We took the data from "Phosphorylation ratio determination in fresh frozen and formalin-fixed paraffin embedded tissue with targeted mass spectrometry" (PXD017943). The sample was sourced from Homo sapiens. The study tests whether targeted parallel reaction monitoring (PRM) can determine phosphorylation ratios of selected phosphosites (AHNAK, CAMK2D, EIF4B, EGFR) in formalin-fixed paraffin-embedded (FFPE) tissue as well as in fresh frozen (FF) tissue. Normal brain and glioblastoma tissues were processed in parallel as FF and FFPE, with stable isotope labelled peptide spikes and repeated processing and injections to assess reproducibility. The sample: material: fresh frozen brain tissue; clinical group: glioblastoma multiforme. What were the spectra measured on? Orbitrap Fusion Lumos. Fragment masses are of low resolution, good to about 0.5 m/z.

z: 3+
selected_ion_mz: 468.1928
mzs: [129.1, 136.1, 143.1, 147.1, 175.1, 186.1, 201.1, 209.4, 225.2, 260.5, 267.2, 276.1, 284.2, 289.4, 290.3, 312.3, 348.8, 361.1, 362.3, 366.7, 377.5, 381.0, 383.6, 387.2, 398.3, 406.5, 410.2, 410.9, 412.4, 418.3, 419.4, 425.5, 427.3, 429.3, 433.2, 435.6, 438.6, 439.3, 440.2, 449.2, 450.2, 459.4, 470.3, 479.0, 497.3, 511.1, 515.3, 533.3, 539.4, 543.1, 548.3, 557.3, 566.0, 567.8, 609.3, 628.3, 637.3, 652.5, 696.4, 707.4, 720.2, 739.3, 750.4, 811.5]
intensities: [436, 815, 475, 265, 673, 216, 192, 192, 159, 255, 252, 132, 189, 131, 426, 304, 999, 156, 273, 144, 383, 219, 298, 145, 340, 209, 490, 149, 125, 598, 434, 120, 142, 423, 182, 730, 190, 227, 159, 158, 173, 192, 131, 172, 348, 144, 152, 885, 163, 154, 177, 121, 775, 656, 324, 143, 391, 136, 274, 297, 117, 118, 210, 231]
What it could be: {"SSHS(ph)LDYDKDR": "80%", "SS(ph)HSLDYDKDR": "10%", "S(ph)SHSLDYDKDR": "5%"}
Source protein: Protein TASOR (TASOR, Q9UK61)
Annotation under the best match:
136.1  imm(Y)
175.1  b2 or y1
267.2  y4++
284.2  a3
290.3  y2
312.3  b3
348.8  y5++
406.5  y6++
410.2  b10+++ or y9+++
418.3  y3
435.6  p-H3PO4+++
497.3  y8-H3PO4++
515.3  y4-H2O
533.3  y4
548.3  b9-H2O++
557.3  b9++
566.0  b10-H3PO4++ or y9-H3PO4++
696.4  y5
707.4  b6
811.5  y6